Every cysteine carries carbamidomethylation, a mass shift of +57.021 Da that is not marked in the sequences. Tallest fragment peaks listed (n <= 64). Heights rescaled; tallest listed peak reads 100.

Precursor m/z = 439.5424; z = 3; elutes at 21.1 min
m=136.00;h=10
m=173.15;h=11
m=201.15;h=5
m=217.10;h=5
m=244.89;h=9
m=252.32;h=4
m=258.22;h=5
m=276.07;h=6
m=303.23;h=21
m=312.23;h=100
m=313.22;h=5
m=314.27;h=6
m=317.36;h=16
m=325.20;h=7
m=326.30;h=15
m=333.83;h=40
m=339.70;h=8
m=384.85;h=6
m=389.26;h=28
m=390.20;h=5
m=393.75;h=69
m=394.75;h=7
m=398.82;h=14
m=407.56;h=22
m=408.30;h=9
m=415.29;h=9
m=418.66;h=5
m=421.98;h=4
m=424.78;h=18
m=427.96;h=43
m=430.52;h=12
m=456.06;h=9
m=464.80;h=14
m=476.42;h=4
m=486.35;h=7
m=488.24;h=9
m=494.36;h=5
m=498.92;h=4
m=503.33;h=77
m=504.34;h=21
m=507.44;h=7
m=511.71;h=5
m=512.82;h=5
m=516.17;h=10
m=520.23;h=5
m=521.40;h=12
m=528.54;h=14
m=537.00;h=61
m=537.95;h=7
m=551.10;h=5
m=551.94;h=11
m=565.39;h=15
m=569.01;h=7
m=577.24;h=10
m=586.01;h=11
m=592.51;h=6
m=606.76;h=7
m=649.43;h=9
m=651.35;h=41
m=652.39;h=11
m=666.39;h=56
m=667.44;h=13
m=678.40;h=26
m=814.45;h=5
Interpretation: DERSYYNLEK
Probability correct: 0.99
Modifications: none
Monoisotopic mass: 1315.6044 Da
Share of listed intensity explained: 51%
Backbone bonds with an ion: 8 of 9
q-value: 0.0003
Organism: Bacillus subtilis
Measured neutral mass: 1315.605 Da
Order not fixed by the main ion series: D1-E2
Annotation:
m/z 136.00: imm. Y
m/z 201.15: b3++
m/z 217.10: a2+
m/z 244.89: b4++ or b2+
m/z 252.32: y4++
m/z 258.22: y2-H2O+
m/z 276.07: y2+
m/z 317.36: b5-H2O++
m/z 326.30: b5++
m/z 333.83: y5++
m/z 389.26: y3+
m/z 390.20: y3+ 13C
m/z 398.82: b6-H2O++
m/z 407.56: b6++
m/z 415.29: y6++
m/z 464.80: b7++
m/z 486.35: y4-NH3+
m/z 488.24: b4+
m/z 503.33: y4+
m/z 504.34: y4+ 13C
m/z 521.40: b8++
m/z 537.00: y8++
m/z 586.01: b9++
m/z 651.35: b5+
m/z 652.39: b5+ 13C
m/z 666.39: y5+
m/z 667.44: y5+ 13C
m/z 814.45: b6+

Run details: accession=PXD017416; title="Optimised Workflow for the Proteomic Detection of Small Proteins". Sample from Bacillus subtilis subsp. subtilis str. 168. The sample: strain: 168 trp+; material: cells (intracellular proteins); extract: Lys-C digest; method: LTQ Orbitrap Elite, CID. How were the ions fragmented? By CID. Fragment masses are of low resolution, good to about 0.5 m/z.